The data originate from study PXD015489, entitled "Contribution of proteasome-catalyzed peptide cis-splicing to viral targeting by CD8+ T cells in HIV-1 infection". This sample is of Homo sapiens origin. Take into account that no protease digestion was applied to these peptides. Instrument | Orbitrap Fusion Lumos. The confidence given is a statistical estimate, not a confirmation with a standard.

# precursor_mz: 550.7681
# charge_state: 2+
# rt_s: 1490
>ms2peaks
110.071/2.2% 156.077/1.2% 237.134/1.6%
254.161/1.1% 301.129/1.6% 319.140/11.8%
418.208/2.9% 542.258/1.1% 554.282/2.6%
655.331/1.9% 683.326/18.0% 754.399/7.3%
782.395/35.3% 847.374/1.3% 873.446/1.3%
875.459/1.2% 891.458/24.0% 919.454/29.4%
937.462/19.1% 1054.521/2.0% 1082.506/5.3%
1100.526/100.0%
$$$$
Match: PRYHEVHY
Probability: 0.99
Modified residues: none
Calculated monoisotopic mass: 1099.5199 Da
Mass error: +1.6 ppm
Cleavages seen: 5 of 7
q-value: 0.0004
Precursor neutral mass: 1099.522 Da
Order not shown by the fragments: P1-R2, Y3-H4
Assigned peaks: y2 at 319.140 | y3 at 418.208 | y6 at 847.374 | b2 at 254.161 | b4 at 554.282 | b5 at 683.326 | b6 at 782.395 | b7 at 919.454 | y2-18 at 301.129 | b2-17 at 237.134 | a5 at 655.331 | a6 at 754.399 | a7 at 891.458 | precursor-17^2+ at 542.258 | precursor at 1100.526 | imm(H) at 110.071